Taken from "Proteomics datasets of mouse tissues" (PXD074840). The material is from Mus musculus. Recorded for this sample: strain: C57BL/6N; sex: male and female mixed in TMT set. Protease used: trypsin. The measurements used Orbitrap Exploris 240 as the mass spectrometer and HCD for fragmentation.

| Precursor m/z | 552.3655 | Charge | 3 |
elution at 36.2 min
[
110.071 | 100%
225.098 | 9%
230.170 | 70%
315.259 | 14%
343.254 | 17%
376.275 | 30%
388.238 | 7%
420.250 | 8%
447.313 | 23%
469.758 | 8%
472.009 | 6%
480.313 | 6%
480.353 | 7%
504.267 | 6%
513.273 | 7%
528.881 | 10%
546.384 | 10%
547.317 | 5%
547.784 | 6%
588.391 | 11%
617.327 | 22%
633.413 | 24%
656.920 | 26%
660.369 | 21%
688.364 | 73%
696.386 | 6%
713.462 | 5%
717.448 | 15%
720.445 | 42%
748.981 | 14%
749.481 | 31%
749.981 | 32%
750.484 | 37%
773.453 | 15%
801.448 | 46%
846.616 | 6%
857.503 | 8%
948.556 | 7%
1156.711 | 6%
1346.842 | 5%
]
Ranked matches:
#1 (+229.16)-IHSEILK(+229.16)K(+229.16) | 0.99
Formula: C68[13C]12H138N15[15N]3O18; Theoretical neutral mass: 1654.0750 Da; Neutral mass: 1654.075 Da; Order not fixed by the main ion series: S3-E4, L6-K7
Interpreted peaks:
110.071 immonium H
230.170 cleaved tag
315.259 a1+
343.254 b1+
376.275 y1+
480.313 b2+
480.353 y4++
588.391 y6++
656.920 y7++
696.386 b4+
846.616 y3+
Probably mixed in: (+229.16)-GLC(+57.02)GAIHSSVAK(+229.16) [z=3] - y2+ 447.313, y3+ 546.384, b4+ 617.327, y4+ 633.413, b5+ 688.364, y5+ 720.445, b6+ 801.448, y6+ 857.503